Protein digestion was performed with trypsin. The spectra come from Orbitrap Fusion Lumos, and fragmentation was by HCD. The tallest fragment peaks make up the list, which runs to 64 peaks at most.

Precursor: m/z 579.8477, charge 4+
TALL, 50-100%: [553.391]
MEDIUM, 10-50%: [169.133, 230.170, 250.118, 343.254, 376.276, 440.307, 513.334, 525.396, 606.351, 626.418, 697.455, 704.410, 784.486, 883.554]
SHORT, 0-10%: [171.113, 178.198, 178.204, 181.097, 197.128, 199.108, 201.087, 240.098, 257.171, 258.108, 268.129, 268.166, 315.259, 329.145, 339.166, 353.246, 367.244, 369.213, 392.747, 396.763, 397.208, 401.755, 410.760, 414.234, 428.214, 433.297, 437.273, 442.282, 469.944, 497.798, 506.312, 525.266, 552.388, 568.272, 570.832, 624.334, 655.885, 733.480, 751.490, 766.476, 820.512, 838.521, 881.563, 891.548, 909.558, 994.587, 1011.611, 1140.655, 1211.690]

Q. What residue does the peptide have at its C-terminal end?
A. Lysine [K].

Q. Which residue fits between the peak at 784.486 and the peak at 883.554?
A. Taking the difference yields 99.068, in agreement with valine (V), residue mass 99.068.

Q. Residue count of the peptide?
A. Peptide length = 18 residues.

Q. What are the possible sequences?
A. (tmt)-IPLPTSAPVAEQVSALHK(tmt) (secure)

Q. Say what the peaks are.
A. 169.133 int(PV-CO), 171.113 int(VA), 181.097 int(PT-H2O), 197.128 int(PV), 199.108 int(PT), 201.087 int(AE), 230.170 whole tag, 240.098 int(EQ-H2O), 257.171 y2^2, 258.108 int(EQ), 268.166 int(APV), 315.259 a1, 329.145 int(AEQ), 343.254 b1, 376.276 y1, 392.747 y5^2, 397.208 int(PVAE), 428.214 int(VAEQ), 440.307 b2, 442.282 y6^2, 469.944 y11^3, 497.798 y7-NH3^2, 506.312 y7^2, 513.334 y2, 525.266 int(PVAEQ), 525.396 a3, 553.391 b3, 570.832 y8^2, 606.351 y9^2, 624.334 int(PVAEQV), 626.418 y3, 655.885 y10^2, 697.455 y4, 704.410 y11^2, 733.480 b5-H2O, 751.490 b5, 766.476 y5-H2O, 784.486 y5, 820.512 b6-H2O, 838.521 b6, 881.563 a7, 883.554 y6, 891.548 b7-H2O, 909.558 b7, 994.587 y7-NH3, 1011.611 y7, 1140.655 y8, 1211.690 y9

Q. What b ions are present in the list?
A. b1, b2, b3, b5, b6 and b7.

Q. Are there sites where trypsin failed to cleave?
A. No site was missed.